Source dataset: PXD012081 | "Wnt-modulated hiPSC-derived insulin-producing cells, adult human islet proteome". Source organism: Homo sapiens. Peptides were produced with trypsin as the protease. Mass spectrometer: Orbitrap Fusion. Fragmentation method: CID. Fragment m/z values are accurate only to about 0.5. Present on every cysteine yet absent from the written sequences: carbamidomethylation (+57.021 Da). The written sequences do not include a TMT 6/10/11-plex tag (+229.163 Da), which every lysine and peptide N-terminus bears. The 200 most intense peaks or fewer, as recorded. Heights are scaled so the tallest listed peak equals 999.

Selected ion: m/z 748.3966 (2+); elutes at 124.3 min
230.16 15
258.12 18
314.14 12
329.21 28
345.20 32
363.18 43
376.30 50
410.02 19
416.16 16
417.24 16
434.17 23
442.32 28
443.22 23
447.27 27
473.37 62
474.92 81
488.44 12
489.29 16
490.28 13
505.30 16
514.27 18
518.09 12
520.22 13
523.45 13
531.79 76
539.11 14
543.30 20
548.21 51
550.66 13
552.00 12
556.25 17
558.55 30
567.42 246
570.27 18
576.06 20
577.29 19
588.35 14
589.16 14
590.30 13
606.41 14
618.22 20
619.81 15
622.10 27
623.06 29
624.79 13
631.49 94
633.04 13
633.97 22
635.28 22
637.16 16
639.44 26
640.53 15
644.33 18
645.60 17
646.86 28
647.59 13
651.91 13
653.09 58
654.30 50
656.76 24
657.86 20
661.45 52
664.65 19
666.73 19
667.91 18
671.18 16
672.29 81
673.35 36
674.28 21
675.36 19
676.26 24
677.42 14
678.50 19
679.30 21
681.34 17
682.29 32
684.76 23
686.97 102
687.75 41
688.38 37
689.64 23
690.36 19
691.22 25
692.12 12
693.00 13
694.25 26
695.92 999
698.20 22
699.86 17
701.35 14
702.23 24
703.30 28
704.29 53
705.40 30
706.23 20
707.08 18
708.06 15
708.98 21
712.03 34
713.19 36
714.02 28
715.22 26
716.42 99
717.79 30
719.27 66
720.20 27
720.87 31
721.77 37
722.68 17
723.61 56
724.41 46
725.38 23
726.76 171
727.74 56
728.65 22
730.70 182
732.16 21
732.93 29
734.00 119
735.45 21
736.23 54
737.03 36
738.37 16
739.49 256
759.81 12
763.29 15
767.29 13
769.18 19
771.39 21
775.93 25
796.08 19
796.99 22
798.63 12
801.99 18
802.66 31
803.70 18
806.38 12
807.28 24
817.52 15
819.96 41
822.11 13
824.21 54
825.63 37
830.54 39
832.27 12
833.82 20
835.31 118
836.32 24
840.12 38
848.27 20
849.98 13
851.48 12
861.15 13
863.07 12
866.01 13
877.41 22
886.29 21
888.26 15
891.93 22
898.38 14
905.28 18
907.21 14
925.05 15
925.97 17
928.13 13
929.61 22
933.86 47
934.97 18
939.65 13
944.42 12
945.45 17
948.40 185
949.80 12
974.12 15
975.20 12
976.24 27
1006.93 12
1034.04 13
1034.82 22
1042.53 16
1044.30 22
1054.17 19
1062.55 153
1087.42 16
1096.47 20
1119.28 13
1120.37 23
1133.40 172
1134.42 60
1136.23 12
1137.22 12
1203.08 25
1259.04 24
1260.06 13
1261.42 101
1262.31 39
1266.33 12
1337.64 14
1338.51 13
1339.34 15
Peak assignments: 739.49 = precursor-H2O^2, 948.40 = b6, 1133.40 = b8, 1062.55 = b7, 835.31 = b5, 1261.42 = b9, 672.29 = b4, 1134.42 = b8 M+1, 824.21 = y7, 1262.31 = b9 M+1, 673.35 = b4 M+1, 329.21 = b1, 442.32 = b2, 836.32 = b5 M+1, 434.17 = y4, 543.30 = b3
Candidate: VITEYLNAQES
Confidence: almost certain
PTMs: only the fixed ones
Bond coverage: 9 of 10
Protein match: Staphylococcal nuclease domain-containing protein 1 (SND1, Q7KZF4)
Protein positions: 874-884
Observed mass: 1494.779 Da
Termini: one end was not made by the enzyme